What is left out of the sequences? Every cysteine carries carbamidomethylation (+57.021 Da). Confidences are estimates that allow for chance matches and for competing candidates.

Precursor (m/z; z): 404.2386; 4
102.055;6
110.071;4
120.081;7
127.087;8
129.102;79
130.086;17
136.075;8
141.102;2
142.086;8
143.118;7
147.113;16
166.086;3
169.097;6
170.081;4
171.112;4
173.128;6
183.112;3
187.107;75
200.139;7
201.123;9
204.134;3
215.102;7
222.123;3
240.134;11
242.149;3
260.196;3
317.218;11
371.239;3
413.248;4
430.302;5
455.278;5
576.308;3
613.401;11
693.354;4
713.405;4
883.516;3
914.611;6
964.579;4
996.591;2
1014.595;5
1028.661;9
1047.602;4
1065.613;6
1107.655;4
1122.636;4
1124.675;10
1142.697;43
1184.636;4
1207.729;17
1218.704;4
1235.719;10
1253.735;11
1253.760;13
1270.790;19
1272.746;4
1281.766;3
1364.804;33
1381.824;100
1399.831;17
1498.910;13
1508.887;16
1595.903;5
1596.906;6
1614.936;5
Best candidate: DVEKNNSRIKLGLK
Confidence: very high, 99%
Modified residues: none | Intensity explained: 61% | Backbone bonds with an ion: 10 of 13 | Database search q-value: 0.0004 | Neutral mass: 1612.925 Da
Identified fragments: 147.113 is y1, 260.196 is y2, 317.218 is y3, 430.302 is y4, 914.611 is y8, 1028.661 is y9, 1142.697 is y10, 1270.790 is y11, 1399.831 is y12, 1498.910 is y13, 215.102 is b2, 1184.636 is b10, 129.102 is y1-18, 130.086 is y1-17, 1253.760 is y11-17, 1381.824 is y12-18, 187.107 is a2, 143.118 is internal LG-28, 171.112 is internal LG, 102.055 is imm E

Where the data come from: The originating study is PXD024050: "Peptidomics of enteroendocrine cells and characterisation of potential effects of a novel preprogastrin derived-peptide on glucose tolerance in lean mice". Biological source: Mus musculus. Measurement was carried out with no protease digestion. MS instrument: Q Exactive.